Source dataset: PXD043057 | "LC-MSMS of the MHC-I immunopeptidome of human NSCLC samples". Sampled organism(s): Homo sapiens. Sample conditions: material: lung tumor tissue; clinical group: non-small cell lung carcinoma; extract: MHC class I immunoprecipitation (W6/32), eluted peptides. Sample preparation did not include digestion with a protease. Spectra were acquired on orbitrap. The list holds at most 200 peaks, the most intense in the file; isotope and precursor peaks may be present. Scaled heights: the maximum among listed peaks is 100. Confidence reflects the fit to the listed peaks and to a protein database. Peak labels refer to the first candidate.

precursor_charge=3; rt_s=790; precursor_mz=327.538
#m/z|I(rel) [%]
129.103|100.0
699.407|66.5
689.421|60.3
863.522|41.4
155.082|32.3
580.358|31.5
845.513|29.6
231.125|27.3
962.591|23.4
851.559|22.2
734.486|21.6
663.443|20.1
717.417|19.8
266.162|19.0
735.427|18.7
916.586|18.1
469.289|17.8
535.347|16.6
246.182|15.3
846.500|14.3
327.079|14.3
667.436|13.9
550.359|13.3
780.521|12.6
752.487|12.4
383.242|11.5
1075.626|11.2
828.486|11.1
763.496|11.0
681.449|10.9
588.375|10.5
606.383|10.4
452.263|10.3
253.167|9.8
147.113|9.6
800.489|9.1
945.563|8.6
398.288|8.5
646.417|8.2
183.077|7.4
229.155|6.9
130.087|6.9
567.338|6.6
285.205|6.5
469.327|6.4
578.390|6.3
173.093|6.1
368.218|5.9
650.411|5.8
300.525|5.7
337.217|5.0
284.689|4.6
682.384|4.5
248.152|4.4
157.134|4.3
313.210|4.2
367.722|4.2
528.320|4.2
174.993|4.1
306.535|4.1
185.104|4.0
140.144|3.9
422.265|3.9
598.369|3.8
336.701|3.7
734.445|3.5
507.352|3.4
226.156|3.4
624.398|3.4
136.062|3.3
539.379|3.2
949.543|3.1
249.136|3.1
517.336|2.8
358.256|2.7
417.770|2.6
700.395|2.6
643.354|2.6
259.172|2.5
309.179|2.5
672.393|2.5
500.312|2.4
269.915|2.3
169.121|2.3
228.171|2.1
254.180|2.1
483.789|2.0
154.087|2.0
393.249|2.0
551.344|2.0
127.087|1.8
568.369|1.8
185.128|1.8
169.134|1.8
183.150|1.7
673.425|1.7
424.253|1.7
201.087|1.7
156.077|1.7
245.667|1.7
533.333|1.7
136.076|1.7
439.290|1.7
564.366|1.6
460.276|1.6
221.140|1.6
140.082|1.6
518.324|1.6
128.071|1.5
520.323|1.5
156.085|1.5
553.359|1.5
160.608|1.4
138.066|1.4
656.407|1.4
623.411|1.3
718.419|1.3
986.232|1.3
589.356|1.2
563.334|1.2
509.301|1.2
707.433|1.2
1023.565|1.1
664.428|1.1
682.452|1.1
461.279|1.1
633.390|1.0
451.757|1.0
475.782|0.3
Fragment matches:
- 246.182: y2
- 383.242: y3
- 667.436: y5
- 780.521: y6
- 851.559: y7
- 201.087: b2
- 598.369: b5
- 735.427: b6
- 368.218: b6++
- 863.522: b7
- 228.171: y2-H2O
- 229.155: y2-NH3
- 650.411: y5-NH3
- 763.496: y6-NH3
- 417.770: y7-NH3++
- 183.077: b2-H2O
- 452.263: b4-H2O
- 580.358: b5-H2O
- 717.417: b6-H2O
- 845.513: b7-H2O
- 846.500: b7-NH3
- 173.093: a2
- 707.433: a6
- 398.288: int(LRK)
- 422.265: int(RKH)
- 469.327: int(ALRK)
- 535.347: int(LRKH)
- 550.359: int(RKHK)
- 718.419: b6-H2O isotope
Shortlist:
  EALRKHKV, probability 99%
PTMs: none; Elemental formula: C43H77N15O11; Matched intensity: 32%; Bonds covered: 6 of 7; Protein's organism: Homo sapiens; Precursor neutral mass: 979.592 Da